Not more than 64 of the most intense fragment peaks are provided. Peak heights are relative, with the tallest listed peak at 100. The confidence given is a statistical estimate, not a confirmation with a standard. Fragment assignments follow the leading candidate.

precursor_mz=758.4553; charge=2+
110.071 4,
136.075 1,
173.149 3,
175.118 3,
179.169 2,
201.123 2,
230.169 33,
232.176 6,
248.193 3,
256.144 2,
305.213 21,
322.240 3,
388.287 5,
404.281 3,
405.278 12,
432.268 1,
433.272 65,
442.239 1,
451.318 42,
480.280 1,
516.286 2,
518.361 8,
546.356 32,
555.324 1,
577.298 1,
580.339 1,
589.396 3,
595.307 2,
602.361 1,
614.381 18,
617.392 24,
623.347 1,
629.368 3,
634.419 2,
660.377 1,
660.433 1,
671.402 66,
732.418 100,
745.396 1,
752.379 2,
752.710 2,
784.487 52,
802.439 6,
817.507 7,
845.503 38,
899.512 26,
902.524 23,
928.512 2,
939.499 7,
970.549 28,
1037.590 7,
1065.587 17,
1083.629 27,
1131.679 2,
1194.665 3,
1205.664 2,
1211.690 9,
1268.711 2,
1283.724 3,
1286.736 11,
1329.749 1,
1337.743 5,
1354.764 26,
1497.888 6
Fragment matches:
451.318  y(1)
614.381  y(2)
671.402  y(3)
784.487  y(4)
899.512  y(5)
970.549  y(6)
1083.629  y(7)
433.272  b(1)
546.356  b(2)
617.392  b(3)
732.418  b(4)
845.503  b(5)
902.524  b(6)
1065.587  b(7)
405.278  a(1)
518.361  a(2)
589.396  a(3)
817.507  a(5)
1037.590  a(7)
136.075  Y immonium
305.213  tag ion
Top candidate: [+304.2071]-QLADIGYK[+304.2071]
Confidence: very strong, 99%
Modifications: a TMTpro tag on the N-terminus and a TMTpro tag on K8
Chemical formula: C57[13C]14H116N12[15N]4O19
Error: +0.4 ppm
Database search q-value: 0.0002
Protein's organism: Mus musculus
Measured neutral mass: 1514.896 Da
Order not shown by the fragments: none

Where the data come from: The origin of the sample is Mus musculus. Experimental condition: strain: C57BL/6J; genotype: wild type; mixed in run: ages 6, 15, 24 and 30 months. Enzymatic digestion was performed using trypsin. Instrument used: Orbitrap Fusion Lumos.